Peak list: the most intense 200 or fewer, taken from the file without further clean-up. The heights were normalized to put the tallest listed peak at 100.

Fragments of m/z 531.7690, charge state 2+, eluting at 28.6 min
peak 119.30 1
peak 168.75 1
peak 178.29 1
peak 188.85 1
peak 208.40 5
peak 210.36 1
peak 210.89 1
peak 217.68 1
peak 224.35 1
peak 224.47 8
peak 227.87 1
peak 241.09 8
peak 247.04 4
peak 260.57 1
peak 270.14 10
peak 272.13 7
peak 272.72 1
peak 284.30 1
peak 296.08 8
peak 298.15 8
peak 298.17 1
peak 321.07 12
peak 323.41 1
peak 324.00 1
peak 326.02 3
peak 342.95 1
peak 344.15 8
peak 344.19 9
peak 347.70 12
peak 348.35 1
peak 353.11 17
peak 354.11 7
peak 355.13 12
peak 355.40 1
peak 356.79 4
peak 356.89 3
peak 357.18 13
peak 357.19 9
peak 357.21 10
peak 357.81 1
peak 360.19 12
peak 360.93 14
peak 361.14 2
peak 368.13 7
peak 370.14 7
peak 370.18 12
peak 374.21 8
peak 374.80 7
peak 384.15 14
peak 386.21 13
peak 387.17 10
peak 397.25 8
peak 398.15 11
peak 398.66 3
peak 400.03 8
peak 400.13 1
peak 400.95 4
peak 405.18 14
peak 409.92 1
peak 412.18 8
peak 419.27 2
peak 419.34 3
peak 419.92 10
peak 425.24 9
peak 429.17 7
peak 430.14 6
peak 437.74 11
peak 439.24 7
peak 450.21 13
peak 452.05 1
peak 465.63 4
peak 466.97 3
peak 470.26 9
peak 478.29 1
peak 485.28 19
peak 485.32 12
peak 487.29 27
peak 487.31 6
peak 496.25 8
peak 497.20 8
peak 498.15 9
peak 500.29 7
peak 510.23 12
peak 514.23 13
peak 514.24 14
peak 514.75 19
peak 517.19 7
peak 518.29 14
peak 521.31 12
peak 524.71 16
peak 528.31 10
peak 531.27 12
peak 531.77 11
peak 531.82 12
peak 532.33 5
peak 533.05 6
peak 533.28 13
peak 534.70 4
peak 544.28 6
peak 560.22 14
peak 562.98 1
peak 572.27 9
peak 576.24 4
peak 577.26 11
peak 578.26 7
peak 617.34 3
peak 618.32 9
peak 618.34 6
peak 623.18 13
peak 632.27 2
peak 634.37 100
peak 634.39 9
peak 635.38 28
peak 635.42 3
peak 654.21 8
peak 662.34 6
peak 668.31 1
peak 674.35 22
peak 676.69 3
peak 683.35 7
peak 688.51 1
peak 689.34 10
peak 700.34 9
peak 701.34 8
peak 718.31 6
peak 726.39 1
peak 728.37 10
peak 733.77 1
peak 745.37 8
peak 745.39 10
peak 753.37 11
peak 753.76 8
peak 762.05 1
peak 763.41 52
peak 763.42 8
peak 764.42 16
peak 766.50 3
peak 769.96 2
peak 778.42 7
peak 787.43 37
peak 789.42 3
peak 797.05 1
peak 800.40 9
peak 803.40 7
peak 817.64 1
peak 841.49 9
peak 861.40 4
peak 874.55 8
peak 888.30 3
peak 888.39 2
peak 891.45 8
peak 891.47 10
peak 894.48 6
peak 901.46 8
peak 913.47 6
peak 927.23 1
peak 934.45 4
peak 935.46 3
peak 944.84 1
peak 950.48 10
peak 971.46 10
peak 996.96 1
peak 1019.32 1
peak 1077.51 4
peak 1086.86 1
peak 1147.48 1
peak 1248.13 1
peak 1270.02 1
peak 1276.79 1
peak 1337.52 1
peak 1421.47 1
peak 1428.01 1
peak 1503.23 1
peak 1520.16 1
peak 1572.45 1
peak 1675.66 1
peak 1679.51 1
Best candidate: (cam)-NQEFLQAR (90%)
Modifications: carbamidomethylation on the N-terminus; Calculated mass: 1061.5254 Da; Share of listed intensity explained: 24%; Bonds covered: 5 of 7; Protein: Nestin (NES, P48681); Residues: 374-381; Measured neutral mass: 1061.523 Da; Order taken from the database: Q6-R8
Fragment ions:
mz,ion
634.37,y5
763.41,y6
635.38,y5 isotope
487.29,y4
405.18,int QEF
531.77,p^2
891.47,y7
387.17,int QEF-18
745.39,y6-18
689.34,b5
357.19,y3-17
470.26,y4-17
374.21,y3
272.13,a2
429.17,b3
576.24,b4
617.34,y5-17

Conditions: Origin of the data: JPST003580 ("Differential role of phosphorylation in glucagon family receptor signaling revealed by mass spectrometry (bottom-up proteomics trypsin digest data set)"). Material from Homo sapiens was analysed. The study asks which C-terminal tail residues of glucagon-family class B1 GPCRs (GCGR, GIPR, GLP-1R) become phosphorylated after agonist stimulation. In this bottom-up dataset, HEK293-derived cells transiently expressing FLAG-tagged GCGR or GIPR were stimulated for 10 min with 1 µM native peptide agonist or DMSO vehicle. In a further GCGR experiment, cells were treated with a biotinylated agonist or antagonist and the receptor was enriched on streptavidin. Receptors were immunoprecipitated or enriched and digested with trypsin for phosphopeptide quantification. Sample conditions: strain: FreeStyle 293-F; material: cells; treatment: glucagon (1-29); dose: 1 µM; time: 10 min. The enzyme used for digestion was trypsin.